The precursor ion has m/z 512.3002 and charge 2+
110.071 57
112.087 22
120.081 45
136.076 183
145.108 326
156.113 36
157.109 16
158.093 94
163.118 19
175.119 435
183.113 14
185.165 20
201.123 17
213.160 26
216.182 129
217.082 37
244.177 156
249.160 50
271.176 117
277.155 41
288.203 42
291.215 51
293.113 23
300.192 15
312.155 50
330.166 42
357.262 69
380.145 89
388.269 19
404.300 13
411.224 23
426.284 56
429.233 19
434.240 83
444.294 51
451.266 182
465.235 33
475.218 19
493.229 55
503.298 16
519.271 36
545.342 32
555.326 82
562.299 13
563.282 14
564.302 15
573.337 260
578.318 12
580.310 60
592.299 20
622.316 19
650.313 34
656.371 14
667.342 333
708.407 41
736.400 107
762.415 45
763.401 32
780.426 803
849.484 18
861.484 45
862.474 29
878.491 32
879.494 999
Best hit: (itraq4)-VLSEYLR (confident, 99%)
Modifications: an iTRAQ 4-plex tag on the N-terminus; Molecular formula: C44[13C]3H78N11[15N]O13; Calculated mass: 1022.5882 Da; Mass error: -2.3 ppm; Explained intensity: 73%; Cleavages seen: 6 of 6; Protein: Phosphoethanolamine/phosphocholine phosphatase (Phospho1, Q8R2H9); Protein positions: 180-186; Neutral mass: 1022.586 Da; Residues the ladder does not order: none
Marked peaks: R-NH3 immonium = 112.087; Y immonium = 136.076; cleaved tag = 145.108; y_1-H2O+ = 157.109; y_1-NH3+ = 158.093; y_1+ = 175.119; internal-LS-H2O = 183.113; internal-LS = 201.123; a_1+ = 216.182; internal-SE = 217.082; b_1+ = 244.177; internal-YL-CO = 249.160; y_2-NH3+ = 271.176; internal-YL = 277.155; y_2+ = 288.203; internal-EY = 293.113; internal-LSE-H2O = 312.155; internal-LSE = 330.166; b_2+ = 357.262; internal-SEY = 380.145; b_3-H2O+ = 426.284; y_3-NH3+ = 434.240; b_3+ = 444.294; y_3+ = 451.266; internal-LSEY = 493.229; prec-H2O++ = 503.298; a_4+ = 545.342; b_4-H2O+ = 555.326; y_4-H2O+ = 562.299; y_4-NH3+ = 563.282; b_4+ = 573.337; y_4+ = 580.310; y_5-NH3+ = 650.313; y_5+ = 667.342; a_5+ = 708.407; b_5+ = 736.400; y_6-H2O+ = 762.415; y_6-NH3+ = 763.401; y_6+ = 780.426; b_6+ = 849.484

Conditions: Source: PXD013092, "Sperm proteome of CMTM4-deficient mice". Sample species: Mus musculus. Sample details: material: sperm; itraq mix: Cmtm4 knockout and wild type. For digestion, trypsin was used. MS/MS acquired on Q Exactive.